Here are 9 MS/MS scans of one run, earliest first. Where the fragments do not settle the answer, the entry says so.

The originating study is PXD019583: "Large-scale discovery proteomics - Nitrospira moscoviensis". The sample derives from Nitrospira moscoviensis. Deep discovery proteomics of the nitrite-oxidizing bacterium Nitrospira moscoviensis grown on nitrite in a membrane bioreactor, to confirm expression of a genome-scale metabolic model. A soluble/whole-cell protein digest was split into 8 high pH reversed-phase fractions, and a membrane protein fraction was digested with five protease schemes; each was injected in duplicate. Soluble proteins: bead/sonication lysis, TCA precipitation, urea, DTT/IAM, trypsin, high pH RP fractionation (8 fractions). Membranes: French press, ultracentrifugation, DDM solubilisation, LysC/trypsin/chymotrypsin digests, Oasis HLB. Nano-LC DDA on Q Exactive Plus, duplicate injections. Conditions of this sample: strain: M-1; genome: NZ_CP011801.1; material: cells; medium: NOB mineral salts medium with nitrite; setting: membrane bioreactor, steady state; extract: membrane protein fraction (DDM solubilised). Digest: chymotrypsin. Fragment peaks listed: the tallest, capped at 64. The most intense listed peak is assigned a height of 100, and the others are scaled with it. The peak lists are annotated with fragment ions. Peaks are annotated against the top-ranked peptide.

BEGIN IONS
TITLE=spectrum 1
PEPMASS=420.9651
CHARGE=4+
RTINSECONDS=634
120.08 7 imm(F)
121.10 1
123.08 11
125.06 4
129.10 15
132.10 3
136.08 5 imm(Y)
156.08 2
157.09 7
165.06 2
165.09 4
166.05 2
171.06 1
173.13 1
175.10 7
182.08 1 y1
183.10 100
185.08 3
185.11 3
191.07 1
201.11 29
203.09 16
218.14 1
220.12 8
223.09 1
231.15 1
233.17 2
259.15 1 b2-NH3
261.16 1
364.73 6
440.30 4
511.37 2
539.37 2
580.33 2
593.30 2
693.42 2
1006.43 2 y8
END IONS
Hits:
#1 KFLASKTDEDRAHY (60%)

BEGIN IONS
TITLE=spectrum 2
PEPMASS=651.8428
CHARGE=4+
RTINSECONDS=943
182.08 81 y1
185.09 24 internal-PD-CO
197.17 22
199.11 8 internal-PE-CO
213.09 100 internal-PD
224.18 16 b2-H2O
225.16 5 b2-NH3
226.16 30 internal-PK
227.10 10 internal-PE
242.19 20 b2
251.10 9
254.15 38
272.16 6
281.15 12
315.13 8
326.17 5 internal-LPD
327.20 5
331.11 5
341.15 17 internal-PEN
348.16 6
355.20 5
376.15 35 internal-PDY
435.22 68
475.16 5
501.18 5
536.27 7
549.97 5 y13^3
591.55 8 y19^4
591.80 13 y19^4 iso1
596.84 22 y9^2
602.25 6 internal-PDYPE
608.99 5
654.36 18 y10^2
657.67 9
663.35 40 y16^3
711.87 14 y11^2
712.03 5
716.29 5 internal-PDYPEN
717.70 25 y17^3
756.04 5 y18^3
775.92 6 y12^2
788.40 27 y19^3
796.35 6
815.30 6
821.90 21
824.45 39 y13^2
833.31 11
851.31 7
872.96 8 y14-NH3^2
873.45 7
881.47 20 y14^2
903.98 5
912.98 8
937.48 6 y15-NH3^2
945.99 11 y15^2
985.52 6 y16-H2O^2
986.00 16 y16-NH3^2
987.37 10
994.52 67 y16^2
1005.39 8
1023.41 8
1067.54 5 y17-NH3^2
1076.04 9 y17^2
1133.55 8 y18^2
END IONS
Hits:
#1 KLPDYPENPKDDKEREIKARY (99%)
PTMs: none

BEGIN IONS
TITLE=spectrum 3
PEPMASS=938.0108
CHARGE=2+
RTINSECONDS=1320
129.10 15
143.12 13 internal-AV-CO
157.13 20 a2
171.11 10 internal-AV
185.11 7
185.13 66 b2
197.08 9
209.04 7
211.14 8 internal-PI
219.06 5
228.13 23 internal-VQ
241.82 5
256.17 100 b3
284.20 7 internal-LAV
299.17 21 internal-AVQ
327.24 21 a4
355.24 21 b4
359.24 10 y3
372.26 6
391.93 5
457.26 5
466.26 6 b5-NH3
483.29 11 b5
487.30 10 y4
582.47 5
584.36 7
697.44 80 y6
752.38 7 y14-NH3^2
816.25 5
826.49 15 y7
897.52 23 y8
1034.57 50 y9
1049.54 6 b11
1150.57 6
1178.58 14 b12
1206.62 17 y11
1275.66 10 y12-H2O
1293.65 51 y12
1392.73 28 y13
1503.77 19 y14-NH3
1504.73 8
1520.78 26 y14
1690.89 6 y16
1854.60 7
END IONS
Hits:
#1 ALAVQVSGDHAEPIQRAL (99%)
PTMs: none

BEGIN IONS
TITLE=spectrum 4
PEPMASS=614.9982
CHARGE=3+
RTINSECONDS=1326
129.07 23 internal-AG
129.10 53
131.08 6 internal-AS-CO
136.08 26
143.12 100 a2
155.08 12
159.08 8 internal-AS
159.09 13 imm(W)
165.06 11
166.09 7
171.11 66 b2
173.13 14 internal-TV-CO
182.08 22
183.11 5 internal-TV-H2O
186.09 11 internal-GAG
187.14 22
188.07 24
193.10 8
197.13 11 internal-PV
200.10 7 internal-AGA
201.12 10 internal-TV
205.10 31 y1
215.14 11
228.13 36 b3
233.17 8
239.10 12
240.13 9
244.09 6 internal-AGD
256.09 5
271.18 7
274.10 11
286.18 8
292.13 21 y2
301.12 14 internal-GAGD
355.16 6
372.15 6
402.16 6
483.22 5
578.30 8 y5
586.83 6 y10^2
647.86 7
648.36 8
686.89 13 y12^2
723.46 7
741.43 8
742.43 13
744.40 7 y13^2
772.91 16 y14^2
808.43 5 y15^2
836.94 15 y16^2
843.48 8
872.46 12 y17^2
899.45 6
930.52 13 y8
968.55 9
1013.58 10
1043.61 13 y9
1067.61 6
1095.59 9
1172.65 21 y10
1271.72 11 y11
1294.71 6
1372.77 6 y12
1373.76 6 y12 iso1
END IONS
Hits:
#1 VAGAGDTVEIRPVKASSW (99%)
PTMs: none

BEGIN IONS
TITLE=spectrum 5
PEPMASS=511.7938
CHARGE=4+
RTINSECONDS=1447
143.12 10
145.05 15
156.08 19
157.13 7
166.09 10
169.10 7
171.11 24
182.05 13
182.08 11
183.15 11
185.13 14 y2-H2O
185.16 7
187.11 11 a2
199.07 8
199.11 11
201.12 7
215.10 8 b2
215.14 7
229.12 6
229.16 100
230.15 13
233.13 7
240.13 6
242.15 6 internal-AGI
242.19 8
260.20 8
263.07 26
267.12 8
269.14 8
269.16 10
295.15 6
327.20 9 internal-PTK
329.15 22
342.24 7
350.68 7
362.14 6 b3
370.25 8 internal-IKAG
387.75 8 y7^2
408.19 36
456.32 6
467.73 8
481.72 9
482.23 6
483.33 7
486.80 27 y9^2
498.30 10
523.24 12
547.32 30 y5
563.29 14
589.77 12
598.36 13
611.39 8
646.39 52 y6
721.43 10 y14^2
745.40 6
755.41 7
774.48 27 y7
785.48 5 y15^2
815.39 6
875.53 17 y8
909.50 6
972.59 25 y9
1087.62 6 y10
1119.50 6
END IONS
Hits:
#1 VDM(+15.99)IKAGIIDPTKVSRTAL (99%)
PTMs: oxidation on M3

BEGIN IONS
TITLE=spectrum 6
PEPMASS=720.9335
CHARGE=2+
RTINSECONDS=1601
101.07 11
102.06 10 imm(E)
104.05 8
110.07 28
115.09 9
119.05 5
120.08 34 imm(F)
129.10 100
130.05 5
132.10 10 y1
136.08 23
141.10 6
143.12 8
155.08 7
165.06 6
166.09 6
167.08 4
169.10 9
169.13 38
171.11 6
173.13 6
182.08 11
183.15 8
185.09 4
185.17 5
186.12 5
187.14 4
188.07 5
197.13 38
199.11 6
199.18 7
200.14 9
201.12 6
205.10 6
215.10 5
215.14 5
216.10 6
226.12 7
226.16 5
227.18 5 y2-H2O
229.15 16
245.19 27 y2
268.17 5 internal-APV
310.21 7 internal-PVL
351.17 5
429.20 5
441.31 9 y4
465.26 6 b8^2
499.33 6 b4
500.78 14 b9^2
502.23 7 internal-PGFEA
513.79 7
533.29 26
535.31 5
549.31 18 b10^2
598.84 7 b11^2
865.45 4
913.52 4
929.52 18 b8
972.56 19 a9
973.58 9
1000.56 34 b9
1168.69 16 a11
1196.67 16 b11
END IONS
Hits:
#1 KRLTPGFEAPVLL (99%)
PTMs: none

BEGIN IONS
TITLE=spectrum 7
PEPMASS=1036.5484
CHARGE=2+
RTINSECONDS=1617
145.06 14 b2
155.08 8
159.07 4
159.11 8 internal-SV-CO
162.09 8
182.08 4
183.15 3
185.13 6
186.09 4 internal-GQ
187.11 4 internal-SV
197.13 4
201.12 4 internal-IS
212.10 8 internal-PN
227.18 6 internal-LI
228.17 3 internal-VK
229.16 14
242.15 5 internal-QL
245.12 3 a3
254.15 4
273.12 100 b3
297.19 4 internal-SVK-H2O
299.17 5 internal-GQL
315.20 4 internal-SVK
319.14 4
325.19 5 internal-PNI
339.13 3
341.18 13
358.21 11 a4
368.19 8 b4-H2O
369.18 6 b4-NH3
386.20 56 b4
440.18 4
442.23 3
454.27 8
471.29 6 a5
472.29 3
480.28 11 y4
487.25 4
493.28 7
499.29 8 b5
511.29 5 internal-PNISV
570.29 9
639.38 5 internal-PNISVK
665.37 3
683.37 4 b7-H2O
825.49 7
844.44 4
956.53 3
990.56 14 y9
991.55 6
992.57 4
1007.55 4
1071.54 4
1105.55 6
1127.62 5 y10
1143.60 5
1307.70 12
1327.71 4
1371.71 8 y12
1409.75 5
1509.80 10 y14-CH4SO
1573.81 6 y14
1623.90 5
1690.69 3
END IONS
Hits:
#1 SGQLITTPM(+15.99)HPNISVKSVF (90%)
PTMs: oxidation on M9

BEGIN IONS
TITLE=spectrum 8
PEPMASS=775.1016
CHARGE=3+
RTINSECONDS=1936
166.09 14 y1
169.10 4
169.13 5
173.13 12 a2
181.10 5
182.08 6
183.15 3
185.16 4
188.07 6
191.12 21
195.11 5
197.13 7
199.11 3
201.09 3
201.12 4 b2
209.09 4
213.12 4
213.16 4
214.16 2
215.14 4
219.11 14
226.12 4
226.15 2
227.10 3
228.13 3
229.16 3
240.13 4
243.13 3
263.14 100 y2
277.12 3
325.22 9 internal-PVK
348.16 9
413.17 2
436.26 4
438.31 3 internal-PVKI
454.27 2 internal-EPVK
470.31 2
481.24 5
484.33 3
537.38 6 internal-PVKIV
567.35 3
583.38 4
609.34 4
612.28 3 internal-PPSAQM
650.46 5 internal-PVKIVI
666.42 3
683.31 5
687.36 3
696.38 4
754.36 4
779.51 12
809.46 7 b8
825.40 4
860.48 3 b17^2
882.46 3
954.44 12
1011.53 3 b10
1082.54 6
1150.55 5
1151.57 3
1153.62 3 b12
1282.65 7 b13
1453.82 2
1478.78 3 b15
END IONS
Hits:
#1 SIKPPSAQMAAAEPVKIVIEPF (90%)
PTMs: none

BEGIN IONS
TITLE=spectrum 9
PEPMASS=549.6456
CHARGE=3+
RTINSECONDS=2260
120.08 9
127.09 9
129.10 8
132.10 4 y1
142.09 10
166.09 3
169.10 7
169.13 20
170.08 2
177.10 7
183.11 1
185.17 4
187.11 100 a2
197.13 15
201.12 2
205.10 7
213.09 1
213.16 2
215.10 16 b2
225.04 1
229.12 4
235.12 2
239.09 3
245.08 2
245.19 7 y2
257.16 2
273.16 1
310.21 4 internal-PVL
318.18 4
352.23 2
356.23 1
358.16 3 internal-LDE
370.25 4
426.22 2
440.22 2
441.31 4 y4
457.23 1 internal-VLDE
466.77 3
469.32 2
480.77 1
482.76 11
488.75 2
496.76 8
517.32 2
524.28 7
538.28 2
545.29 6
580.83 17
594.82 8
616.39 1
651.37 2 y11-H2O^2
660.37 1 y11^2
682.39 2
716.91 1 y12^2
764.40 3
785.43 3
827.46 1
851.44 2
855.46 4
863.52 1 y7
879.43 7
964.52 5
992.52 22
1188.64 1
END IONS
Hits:
#1 DVLDEVIREHPVLL (90%)
PTMs: none